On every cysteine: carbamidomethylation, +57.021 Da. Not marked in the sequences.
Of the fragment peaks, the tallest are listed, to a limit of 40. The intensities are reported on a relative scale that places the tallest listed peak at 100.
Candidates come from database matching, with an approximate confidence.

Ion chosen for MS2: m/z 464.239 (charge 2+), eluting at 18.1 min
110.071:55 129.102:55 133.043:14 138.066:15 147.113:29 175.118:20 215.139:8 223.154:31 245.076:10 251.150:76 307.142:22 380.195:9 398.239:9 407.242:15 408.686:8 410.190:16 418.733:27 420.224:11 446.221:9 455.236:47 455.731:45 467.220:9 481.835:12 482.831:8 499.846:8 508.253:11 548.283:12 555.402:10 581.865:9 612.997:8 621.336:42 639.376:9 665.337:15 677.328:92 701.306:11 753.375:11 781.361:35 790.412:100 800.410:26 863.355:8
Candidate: HLEQLCK
Confidence: 0.99
Mods: only the fixed ones; Calculated mass: 926.4644 Da; Backbone bonds with an ion: 6 of 6; Neutral mass: 926.463 Da; Order taken from the database: none
Interpreted peaks: 147.113 is y1 +K | 307.142 is y2 +C | 420.224 is y3 +L | 548.283 is y4 +Q | 677.328 is y5 +E | 790.412 is y6 +L | 251.150 is b2 +HL | 380.195 is b3 +E | 508.253 is b4 +Q | 621.336 is b5 +L | 781.361 is b6 +C | 129.102 is y1-H2O | 223.154 is a2 | 753.375 is a6 | 455.236 is parent-H2O 2+ | 455.731 is parent-NH3 2+ | 110.071 is imm(H) | 133.043 is imm(C(cam))

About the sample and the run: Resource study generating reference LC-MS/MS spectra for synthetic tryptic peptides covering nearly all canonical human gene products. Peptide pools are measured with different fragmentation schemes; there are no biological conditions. Experimental condition: run type: standard. Fragment ions were generated by HCD. The peptides are synthetic standards.